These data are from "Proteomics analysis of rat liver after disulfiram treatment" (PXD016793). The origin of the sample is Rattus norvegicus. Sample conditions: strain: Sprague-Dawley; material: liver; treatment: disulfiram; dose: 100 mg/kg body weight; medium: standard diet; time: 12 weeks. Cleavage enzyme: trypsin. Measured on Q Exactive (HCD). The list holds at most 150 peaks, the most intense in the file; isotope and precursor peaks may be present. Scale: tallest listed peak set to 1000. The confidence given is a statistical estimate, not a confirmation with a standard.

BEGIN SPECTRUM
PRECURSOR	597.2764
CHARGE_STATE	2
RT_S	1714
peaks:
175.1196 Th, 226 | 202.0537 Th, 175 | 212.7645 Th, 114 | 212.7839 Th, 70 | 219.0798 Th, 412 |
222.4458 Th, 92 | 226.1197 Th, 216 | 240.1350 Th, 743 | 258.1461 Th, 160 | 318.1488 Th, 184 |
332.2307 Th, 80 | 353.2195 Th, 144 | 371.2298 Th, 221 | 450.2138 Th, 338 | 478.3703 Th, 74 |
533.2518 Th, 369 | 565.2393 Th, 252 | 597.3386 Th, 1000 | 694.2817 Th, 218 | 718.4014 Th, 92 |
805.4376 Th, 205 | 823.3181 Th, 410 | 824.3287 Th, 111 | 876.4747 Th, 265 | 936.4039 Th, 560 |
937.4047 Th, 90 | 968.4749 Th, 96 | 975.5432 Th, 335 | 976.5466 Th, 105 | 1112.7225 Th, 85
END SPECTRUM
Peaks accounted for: 175.12 = y1 +R, 450.21 = y4 +GSM, 565.24 = y5 +N[Deamidated], 694.28 = y6 +E, 823.32 = y7 +E, 936.40 = y8 +I, 258.15 = b2 +EK, 371.23 = b3 +I, 240.14 = b2-H2O, 353.22 = b3-H2O, 219.08 = internal SM, 824.33 = y7 iso1, 937.40 = y8 iso1
Best match: EKIEEN[Deamidated]GSMR (firm, 99%)
Elemental formula: C47H80N14O20S
Precursor mass error: -1.0 ppm
Share of listed intensity explained: 52%
Cleavages seen: 6 of 9
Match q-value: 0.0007
Observed mass: 1192.538 Da